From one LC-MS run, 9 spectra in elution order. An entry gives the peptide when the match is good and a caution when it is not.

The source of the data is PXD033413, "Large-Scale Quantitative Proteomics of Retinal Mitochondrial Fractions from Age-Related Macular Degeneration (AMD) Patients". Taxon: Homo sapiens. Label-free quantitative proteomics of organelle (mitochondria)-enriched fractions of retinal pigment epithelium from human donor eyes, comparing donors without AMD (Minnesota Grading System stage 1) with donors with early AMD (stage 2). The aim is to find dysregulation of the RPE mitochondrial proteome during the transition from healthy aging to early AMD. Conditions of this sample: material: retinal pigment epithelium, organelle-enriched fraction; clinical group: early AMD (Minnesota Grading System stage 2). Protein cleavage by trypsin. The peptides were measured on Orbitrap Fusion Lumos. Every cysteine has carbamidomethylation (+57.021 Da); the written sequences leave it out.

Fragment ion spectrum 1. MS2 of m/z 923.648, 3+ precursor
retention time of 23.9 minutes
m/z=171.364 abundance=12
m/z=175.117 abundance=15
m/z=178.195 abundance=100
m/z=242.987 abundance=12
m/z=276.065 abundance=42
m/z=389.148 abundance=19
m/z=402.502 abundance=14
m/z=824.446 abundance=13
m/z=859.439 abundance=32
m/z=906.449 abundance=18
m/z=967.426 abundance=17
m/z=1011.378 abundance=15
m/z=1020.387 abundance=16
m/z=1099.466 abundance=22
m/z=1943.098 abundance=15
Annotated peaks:
* 175.117 = y1+
* 1020.387 = y7+
* 276.065 = b2+
* 389.148 = b3+
First choice: CDLEDDCGDNSDESHCEMHQCR
ID confidence: low, 60%
Alternative assignments: anything else - low, 40%
Precursor neutral mass: 2767.922 Da

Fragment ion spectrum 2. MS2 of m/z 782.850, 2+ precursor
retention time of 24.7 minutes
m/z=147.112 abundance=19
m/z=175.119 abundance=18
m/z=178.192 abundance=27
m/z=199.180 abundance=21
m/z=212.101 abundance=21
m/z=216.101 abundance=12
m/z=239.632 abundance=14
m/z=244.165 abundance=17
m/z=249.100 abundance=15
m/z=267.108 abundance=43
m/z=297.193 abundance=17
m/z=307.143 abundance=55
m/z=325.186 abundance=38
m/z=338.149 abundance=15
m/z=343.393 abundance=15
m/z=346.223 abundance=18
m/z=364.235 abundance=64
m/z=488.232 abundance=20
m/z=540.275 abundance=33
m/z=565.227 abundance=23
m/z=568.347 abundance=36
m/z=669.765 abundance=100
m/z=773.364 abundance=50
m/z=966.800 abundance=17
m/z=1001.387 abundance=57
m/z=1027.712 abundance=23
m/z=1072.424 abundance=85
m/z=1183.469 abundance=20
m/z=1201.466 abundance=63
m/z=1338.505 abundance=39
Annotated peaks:
* 147.112 = y1+
* 307.143 = y2+
* 565.227 = y4+
* 1001.387 = y8+
* 1072.424 = y9+
* 1201.466 = y10+
* 669.765 = y11++
* 364.235 = b3+
* 346.223 = b3-H2O+
* 199.180 = a2+
* 249.100 = int(HE-H2O)
* 267.108 = int(HE)
First choice: IIHEAGYSEEECK
ID confidence: very high, 99%
Alternative assignments: none
Chemical formula: C66H101N17O25S
Calculated monoisotopic mass: 1563.6875 Da
Intensity explained: 57%
Bond coverage: 7 of 12
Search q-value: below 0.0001
Source protein: Guanine nucleotide-binding protein G(i) subunit alpha-1 (GNAI1, P63096)
Protein's organism: Homo sapiens
Precursor neutral mass: 1563.685 Da

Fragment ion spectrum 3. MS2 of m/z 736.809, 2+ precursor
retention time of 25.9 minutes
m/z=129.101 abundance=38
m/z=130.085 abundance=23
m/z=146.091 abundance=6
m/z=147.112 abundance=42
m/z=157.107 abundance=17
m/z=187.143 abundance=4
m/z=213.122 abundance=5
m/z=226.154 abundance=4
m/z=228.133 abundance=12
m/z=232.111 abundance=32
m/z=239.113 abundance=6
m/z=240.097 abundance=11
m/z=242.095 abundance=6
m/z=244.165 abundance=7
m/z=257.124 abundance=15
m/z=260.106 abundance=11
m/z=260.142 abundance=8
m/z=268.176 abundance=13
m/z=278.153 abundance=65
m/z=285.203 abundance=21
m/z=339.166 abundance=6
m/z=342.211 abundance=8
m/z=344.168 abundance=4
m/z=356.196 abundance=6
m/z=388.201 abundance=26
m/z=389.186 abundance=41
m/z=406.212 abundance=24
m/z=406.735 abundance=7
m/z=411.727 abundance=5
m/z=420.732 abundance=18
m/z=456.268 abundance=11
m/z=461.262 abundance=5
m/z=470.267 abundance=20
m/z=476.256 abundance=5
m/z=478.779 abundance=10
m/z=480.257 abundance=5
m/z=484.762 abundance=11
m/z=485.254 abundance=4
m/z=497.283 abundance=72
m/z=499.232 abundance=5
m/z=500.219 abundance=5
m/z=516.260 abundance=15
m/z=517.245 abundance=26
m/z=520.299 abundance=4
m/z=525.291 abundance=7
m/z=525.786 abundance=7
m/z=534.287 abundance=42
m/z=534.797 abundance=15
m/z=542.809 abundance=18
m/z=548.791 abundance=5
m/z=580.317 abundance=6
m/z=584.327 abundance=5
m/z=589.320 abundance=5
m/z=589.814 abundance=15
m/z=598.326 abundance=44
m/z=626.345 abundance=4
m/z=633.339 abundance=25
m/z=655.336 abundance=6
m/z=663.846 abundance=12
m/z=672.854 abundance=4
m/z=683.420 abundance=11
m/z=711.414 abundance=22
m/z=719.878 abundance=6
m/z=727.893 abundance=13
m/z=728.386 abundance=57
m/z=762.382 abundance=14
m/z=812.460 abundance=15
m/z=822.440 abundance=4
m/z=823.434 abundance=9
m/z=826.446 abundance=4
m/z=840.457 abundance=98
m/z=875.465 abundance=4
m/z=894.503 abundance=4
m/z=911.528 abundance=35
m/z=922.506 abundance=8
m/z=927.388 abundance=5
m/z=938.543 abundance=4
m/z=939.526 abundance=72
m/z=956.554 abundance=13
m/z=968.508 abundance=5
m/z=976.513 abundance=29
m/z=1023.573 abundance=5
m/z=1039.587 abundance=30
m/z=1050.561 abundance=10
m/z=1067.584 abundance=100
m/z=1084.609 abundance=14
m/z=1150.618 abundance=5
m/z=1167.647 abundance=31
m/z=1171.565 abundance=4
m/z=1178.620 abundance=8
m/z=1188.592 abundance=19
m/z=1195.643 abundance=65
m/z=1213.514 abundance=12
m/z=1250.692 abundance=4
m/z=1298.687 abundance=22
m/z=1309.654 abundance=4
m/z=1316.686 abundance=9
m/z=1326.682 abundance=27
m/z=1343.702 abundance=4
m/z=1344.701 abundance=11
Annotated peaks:
* 147.112 = y1+
* 244.165 = y2+
* 927.388 = y8+
* 1213.514 = y12+
* 260.106 = b2+
* 129.101 = y1-H2O+
* 130.085 = y1-NH3+
* 226.154 = y2-H2O+
* 242.095 = b2-H2O+
* 232.111 = a2+
First choice: CVGGTAGCDSYTPK
ID confidence: high, 90%
Alternative assignments: none
Chemical formula: C59H93N17O23S2
Calculated monoisotopic mass: 1471.6072 Da
Intensity explained: 10%
Bond coverage: 4 of 13
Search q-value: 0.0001
Source protein: Store-operated calcium entry-associated regulatory factor (SARAF, Q96BY9)
Protein's organism: Homo sapiens
Precursor neutral mass: 1471.603 Da
Likely also present: RKPDTIEVQQMK (2+), giving y2+ 278.153, b2+ 285.203, y3+ 406.212, b4+ 497.283, b5+ 598.326, y5+ 633.339, b6+ 711.414, y6+ 762.382, b7+ 840.457, y7+ 875.465, b8+ 939.526, y8+ 976.513, b9+ 1067.584, y10+ 1188.592, b10+ 1195.643, y11+ 1316.686, b11+ 1326.682

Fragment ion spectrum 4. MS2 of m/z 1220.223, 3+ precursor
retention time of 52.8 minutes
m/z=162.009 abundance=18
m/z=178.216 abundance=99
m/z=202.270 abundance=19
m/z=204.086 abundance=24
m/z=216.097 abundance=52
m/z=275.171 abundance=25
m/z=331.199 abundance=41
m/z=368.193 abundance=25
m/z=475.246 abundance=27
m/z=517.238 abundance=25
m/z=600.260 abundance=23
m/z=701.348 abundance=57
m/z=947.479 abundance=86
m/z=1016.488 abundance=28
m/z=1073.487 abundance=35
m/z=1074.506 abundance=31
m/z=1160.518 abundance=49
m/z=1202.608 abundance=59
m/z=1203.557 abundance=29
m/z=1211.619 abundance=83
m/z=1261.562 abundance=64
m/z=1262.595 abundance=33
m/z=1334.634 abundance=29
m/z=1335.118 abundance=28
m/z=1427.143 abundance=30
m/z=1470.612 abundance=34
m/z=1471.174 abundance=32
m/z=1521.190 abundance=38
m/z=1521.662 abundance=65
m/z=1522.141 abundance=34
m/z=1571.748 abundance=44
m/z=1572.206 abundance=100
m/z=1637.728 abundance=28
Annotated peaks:
* 331.199 = y3+
* 475.246 = y5+
* 701.348 = y7+
* 1016.488 = y10+
* 1073.487 = y11+
* 1160.518 = y12+
* 1261.562 = y13+
* 1427.143 = y28++
* 1521.190 = y30++
* 517.238 = b5+
* 368.193 = b4-H2O+
* 1471.174 = b29-NH3++
First choice: GLSQMTTSADTDVDTSKDKTESVTSGPMSPEGSPSK
ID confidence: high, 90%
Alternative assignments: none
Chemical formula: C147H244N40O64S2
Calculated monoisotopic mass: 3657.6509 Da
Intensity explained: 32%
Bond coverage: 10 of 35
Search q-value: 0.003
Source protein: Beta-adducin (ADD2, P35612)
Protein's organism: Homo sapiens
Precursor neutral mass: 3657.647 Da

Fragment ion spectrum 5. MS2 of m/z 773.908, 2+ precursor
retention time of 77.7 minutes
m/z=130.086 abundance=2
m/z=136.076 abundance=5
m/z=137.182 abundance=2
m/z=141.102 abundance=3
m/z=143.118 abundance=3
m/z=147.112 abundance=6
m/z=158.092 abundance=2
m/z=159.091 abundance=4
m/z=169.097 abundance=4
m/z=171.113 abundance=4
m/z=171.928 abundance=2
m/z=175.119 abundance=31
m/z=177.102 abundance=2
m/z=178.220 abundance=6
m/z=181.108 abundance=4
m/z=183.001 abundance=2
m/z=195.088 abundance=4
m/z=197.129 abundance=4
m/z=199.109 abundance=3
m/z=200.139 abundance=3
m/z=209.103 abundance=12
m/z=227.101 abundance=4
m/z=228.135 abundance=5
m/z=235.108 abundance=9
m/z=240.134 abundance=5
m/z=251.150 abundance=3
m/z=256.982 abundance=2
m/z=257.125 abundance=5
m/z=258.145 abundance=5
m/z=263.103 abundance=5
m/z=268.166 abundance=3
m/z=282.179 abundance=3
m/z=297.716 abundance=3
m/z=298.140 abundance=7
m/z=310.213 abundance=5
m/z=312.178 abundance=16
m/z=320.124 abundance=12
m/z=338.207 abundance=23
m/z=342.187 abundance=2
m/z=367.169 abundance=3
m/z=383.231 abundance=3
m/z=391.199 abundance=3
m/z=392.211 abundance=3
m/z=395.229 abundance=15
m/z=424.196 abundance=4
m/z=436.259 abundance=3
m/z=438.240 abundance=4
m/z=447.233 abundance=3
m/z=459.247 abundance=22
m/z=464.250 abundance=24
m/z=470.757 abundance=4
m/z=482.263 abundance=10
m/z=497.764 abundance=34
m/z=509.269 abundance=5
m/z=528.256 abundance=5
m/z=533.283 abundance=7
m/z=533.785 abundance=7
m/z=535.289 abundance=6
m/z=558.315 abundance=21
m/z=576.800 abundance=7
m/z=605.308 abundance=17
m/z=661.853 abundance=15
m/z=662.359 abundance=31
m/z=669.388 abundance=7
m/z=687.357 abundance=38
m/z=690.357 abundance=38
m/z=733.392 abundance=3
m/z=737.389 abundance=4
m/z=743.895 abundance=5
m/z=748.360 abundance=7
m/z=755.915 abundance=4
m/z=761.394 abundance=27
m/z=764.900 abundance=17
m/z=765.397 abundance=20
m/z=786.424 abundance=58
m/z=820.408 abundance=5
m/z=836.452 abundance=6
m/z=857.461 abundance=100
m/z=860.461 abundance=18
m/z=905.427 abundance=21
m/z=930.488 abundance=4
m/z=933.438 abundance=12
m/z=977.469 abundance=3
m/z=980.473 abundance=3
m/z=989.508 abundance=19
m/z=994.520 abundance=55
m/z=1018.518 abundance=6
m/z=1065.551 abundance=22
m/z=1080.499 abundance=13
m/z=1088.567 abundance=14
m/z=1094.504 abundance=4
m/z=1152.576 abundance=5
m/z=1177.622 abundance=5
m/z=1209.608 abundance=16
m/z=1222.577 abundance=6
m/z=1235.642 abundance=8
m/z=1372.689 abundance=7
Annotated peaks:
* 175.119 = y1+
* 312.178 = y2+
* 459.247 = y3+
* 558.315 = y4+
* 687.357 = y5+
* 786.424 = y6+
* 857.461 = y7+
* 994.520 = y8+
* 497.764 = y8++
* 1065.551 = y9+
* 533.283 = y9++
* 576.800 = y10++
* 1209.608 = y11+
* 605.308 = y11++
* 661.853 = y12++
* 338.207 = b3+
* 395.229 = b4+
* 482.263 = b5+
* 690.357 = b7+
* 761.394 = b8+
* 860.461 = b9+
* 989.508 = b10+
* 1088.567 = b11+
* 1235.642 = b12+
* 1372.689 = b13+
* 158.092 = y1-NH3+
* 464.250 = b5-H2O+
* 535.289 = b6-H2O+
* 197.129 = a2+
* 310.213 = a3+
* 662.359 = a7+
* 764.900 = p-H2O++
* 765.397 = p-NH3++
* 143.118 = int(LG-CO)
* 171.113 = int(LG)
* 181.108 = int(AH-CO)
* 209.103 = int(AH)
* 240.134 = int(LGS-H2O)
* 258.145 = int(LGS)
* 367.169 = int(SAHA)
* 533.785 = y9++ iso1
First choice: [Gln->pyro-Glu]-QLLGSAHAVEVFHR
ID confidence: very high, 99%
Alternative assignments: none
Chemical formula: C70H107N21O19
Calculated monoisotopic mass: 1545.8052 Da
Intensity explained: 74%
Bond coverage: 12 of 13
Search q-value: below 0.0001
Source protein: Spectrin alpha chain, erythrocytic 1 (SPTA1, P02549)
Protein's organism: Homo sapiens
Precursor neutral mass: 1545.801 Da

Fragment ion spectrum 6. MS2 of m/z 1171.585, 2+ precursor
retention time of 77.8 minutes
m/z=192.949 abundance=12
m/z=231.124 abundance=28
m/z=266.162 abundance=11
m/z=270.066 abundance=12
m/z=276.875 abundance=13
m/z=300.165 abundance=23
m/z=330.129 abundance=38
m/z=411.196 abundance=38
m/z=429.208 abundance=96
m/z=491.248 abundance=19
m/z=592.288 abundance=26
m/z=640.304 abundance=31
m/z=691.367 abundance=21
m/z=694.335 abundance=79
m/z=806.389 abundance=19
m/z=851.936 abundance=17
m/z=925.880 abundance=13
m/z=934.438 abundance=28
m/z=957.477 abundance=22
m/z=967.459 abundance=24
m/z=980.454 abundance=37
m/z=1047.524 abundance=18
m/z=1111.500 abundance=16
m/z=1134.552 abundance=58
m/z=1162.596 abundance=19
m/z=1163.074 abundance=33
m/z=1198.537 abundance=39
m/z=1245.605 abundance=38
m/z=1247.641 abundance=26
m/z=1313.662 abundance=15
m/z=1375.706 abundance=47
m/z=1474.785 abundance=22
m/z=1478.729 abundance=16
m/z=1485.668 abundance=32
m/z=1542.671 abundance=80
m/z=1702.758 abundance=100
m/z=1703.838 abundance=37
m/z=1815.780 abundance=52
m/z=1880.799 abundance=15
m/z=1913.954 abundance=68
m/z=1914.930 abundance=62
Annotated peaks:
* 491.248 = y4+
* 592.288 = y5+
* 691.367 = y6+
* 806.389 = y7+
* 934.438 = y8+
* 1047.524 = y9+
* 1134.552 = y10+
* 1247.641 = y11+
* 1375.706 = y12+
* 1474.785 = y13+
* 851.936 = y15++
* 1913.954 = y17+
* 957.477 = y17++
* 300.165 = b3+
* 429.208 = b4+
* 640.304 = b6+
* 967.459 = b9+
* 411.196 = b4-H2O+
* 1162.596 = p-H2O++
* 1163.074 = p-NH3++
First choice: GNKEPNPMVQLSIQDVTQESK
ID confidence: very high, 99%
Alternative assignments: none
Chemical formula: C98H164N28O36S
Calculated monoisotopic mass: 2341.1584 Da
Intensity explained: 47%
Bond coverage: 13 of 20
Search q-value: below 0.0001
Source protein: Extended synaptotagmin-1 (ESYT1, Q9BSJ8)
Protein's organism: Homo sapiens
Precursor neutral mass: 2341.155 Da
Likely also present: EAEVVLCGGTESMSQAPYCVR (2+), giving b3+ 330.129, y5+ 694.335, y8+ 980.454, y9+ 1111.500, y16+ 1815.780

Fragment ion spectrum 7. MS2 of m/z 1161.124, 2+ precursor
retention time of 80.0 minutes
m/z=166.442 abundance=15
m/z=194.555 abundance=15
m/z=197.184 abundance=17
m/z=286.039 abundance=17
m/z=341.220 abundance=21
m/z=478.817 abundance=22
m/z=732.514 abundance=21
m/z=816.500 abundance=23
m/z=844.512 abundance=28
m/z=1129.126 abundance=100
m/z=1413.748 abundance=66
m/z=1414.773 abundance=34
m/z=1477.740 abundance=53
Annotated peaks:
* 1477.740 = y14+
* 341.220 = b3+
* 844.512 = b8+
* 1413.748 = y14-CH4SO+
* 1129.126 = p-CH4SO++
First choice: IINLGPVHPGPLSPEPQPM[Oxidation]GVR
ID confidence: low, 60%
Alternative assignments: anything else - low, 40%
Precursor neutral mass: 2320.233 Da

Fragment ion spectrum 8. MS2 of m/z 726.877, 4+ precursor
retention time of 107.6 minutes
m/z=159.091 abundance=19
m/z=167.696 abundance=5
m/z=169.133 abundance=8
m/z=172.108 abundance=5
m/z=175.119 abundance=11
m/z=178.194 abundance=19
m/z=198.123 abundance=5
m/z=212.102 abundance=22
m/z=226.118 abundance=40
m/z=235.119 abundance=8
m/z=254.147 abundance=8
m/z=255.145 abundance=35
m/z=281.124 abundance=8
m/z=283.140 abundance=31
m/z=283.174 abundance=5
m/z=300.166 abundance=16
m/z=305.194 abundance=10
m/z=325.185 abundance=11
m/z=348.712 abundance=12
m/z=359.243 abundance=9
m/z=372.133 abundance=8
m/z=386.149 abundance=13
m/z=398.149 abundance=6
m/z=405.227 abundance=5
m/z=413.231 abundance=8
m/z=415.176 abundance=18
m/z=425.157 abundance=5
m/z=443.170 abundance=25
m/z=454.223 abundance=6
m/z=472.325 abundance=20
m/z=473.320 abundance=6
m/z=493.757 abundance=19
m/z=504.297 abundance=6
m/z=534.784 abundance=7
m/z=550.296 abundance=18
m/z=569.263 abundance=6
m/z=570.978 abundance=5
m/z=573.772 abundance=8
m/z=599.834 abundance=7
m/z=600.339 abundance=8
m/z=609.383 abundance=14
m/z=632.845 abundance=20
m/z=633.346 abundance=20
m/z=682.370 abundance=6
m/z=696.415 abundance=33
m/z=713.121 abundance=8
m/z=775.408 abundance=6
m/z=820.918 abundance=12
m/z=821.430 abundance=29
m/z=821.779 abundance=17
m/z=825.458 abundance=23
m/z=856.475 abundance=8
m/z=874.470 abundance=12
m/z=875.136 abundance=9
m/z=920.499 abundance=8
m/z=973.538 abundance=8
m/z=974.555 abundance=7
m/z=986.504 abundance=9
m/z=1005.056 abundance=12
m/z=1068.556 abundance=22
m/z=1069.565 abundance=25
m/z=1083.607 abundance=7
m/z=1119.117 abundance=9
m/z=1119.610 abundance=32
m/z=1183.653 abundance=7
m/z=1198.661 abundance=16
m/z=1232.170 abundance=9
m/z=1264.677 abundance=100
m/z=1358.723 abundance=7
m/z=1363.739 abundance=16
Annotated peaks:
* 175.119 = y1+
* 359.243 = y3+
* 472.325 = y4+
* 609.383 = y5+
* 305.194 = y5++
* 696.415 = y6+
* 348.712 = y6++
* 825.458 = y7+
* 413.231 = y7++
* 1068.556 = y9+
* 534.784 = y9++
* 1264.677 = y11+
* 632.845 = y11++
* 1363.739 = y12+
* 682.370 = y12++
* 570.978 = y15+++
* 1005.056 = y19++
* 1069.565 = y20++
* 1119.117 = y21++
* 212.102 = b3+
* 283.140 = b4+
* 443.170 = b5+
* 820.918 = b17++
* 425.157 = b5-H2O+
* 255.145 = a4+
* 415.176 = a5+
* 198.123 = int(PQ-CO)
* 226.118 = int(PQ)
* 235.119 = int(PH)
* 254.147 = int(PVG)
* 325.185 = int(PQV)
* 386.149 = int(CPQ)
* 405.227 = int(GPHL)
* 159.091 = imm. W
* 633.346 = y11++ iso1
First choice: GPGACPQVEGLAGPHLVPVGWESHLALR
ID confidence: very high, 99%
Alternative assignments: none
Chemical formula: C130H202N38O36S
Calculated monoisotopic mass: 2903.4865 Da
Intensity explained: 64%
Bond coverage: 16 of 27
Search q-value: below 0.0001
Source protein: Plexin-B3 (PLXNB3, Q9ULL4)
Protein's organism: Homo sapiens
Precursor neutral mass: 2903.479 Da

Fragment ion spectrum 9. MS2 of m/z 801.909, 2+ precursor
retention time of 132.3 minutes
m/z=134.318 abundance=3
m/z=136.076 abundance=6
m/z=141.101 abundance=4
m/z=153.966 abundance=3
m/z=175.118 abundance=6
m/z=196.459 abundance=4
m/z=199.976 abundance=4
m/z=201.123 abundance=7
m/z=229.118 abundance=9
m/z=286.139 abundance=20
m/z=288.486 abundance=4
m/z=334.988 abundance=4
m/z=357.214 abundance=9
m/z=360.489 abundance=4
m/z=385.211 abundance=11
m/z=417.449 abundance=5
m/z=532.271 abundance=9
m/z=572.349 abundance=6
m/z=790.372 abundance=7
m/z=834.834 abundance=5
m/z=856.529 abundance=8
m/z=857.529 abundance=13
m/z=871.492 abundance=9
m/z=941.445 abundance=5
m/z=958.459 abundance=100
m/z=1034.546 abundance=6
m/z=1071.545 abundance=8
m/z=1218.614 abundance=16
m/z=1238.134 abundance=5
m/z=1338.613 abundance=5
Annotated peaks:
* 175.118 = y1+
* 790.372 = y7+
* 958.459 = y9+
* 1071.545 = y10+
* 1218.614 = y11+
* 229.118 = b2+
* 286.139 = b3+
* 385.211 = b4+
* 201.123 = a2+
* 357.214 = a4+
First choice: DLGVFIPAPMAQGMR
ID confidence: very high, 99%
Alternative assignments: none
Chemical formula: C71H115N19O19S2
Calculated monoisotopic mass: 1601.8058 Da
Intensity explained: 63%
Bond coverage: 7 of 14
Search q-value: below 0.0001
Source protein: Eukaryotic translation initiation factor 4 gamma 2 (EIF4G2, P78344)
Protein's organism: Homo sapiens
Precursor neutral mass: 1601.803 Da